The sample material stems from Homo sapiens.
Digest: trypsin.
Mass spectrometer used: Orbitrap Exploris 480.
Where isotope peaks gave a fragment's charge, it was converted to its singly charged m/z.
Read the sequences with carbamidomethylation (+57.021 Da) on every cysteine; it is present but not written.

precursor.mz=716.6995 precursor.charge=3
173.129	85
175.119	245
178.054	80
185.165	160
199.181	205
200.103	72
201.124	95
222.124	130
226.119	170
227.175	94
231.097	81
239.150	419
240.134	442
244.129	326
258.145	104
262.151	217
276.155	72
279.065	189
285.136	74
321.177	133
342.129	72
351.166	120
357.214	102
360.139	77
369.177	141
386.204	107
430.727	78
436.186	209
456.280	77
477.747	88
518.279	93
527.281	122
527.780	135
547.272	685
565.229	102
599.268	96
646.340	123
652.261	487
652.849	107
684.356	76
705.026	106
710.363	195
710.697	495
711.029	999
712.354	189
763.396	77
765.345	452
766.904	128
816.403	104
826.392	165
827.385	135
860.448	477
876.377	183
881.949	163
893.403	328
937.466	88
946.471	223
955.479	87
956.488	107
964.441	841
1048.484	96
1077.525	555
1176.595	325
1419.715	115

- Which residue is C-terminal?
  K, that is, lysine.

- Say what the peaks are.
  y_2 276.155
y_3 436.186
y_4 565.229
y_5 652.261
y_6 765.345
y_7 893.403
y_8 964.441
y_9 1077.525
y_10 1176.595
y_11(2+) 652.849
y_12 1419.715
y_12(2+) 710.363
y_13(2+) 766.904
y_15(2+) 881.949
y_16(2+) 946.471
b_3 386.204
b_4(2+) 244.129
y_2-H2O 258.145
y_7-NH3 876.377
y_16-H2O(2+) 937.466
b_2-H2O 239.150
b_2-NH3 240.134
b_3-NH3 369.177
b_5-NH3 599.268
b_6-NH3 712.354
b_7-H2O 826.392
b_7-NH3 827.385
b_8-NH3 955.479
b_8-H2O(2+) 477.747
b_9-H2O(2+) 527.281
b_9-NH3(2+) 527.780
parent-H2O(3+) 710.697
parent-NH3(3+) 711.029
internal LS-CO 173.129
internal AQ 200.103
internal LS 201.124
internal ET 231.097
internal ETE-H2O 342.129
internal LN[Deamidated]K 357.214
internal ETE 360.139
internal LN[Deamidated]KV 456.280

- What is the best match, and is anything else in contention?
  QKETELN[Deamidated]KVIAQLSECEK - very strong